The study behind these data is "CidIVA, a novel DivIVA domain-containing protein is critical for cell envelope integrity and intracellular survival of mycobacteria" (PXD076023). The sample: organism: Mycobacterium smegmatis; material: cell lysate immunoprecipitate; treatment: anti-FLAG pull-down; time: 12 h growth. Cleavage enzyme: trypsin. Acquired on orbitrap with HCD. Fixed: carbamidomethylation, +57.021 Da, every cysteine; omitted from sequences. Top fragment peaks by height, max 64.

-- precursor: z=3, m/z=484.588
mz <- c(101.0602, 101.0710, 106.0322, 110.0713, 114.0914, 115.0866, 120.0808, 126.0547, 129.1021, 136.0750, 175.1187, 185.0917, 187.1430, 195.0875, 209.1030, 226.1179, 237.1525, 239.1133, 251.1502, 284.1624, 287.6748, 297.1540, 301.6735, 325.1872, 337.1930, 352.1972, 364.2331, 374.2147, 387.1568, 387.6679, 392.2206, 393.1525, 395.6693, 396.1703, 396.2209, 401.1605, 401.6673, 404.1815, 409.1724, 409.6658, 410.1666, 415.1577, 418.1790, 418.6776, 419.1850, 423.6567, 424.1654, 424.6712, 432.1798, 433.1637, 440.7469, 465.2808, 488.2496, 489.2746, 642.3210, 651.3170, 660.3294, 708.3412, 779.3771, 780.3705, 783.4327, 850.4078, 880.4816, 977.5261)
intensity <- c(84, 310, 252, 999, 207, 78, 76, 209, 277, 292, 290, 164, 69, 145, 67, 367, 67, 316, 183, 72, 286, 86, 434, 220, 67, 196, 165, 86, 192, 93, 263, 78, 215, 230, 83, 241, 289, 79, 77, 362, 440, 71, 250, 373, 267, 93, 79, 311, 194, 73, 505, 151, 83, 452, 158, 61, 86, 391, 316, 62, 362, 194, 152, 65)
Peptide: THLLHAAGNYAQR
Confidence: almost certain, 99%
PTMs: none; Chemical formula: C63H98N22O18; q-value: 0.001; Neutral mass: 1450.742 Da; Order taken from the database: T1-H2, N9-Y10, A11-Q12
Matched peaks: imm(H) 110.0713, b5²⁺ 301.6735, y6 708.3412, y7 779.3771, b2 239.1133, imm(Q) 101.0710, imm(Y) 136.0750, y1 175.1187, b3 352.1972, y8 850.4078, internal HLL 364.2331, b4 465.2808, y3 374.2147, b6²⁺ 337.1930, y5 651.3170